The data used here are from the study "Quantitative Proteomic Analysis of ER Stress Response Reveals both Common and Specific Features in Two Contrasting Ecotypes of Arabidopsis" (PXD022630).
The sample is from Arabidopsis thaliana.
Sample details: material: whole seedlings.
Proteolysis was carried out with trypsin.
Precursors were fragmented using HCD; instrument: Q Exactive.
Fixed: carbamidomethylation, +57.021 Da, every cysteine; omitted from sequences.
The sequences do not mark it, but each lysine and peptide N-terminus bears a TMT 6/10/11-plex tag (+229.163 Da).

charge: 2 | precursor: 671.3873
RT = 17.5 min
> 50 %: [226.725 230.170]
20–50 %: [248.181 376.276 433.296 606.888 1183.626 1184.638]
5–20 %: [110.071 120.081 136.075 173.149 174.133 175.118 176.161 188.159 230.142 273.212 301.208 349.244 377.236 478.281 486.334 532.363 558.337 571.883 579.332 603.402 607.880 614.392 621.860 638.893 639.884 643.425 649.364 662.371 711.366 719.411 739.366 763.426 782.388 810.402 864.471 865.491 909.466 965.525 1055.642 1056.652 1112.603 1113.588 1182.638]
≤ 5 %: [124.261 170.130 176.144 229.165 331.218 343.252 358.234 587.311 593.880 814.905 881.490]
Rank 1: FTTCAVGK (0.90)
Mass error: +5.4 ppm
Share of listed intensity explained: 42%
Bond coverage: 7 of 7
Order taken from the database: none
Peak identities: y1 (376.276); y2 (433.296); y3 (532.363); y4 (603.402); y5 (763.426); y6 (864.471); y7 (965.525); b1 (377.236); b2 (478.281); b3 (579.332); b4 (739.366); b5 (810.402); b6 (909.466); a1 (349.244); a4 (711.366); parent-H2O++ (662.371); Imm-F (120.081); tag ion (230.170)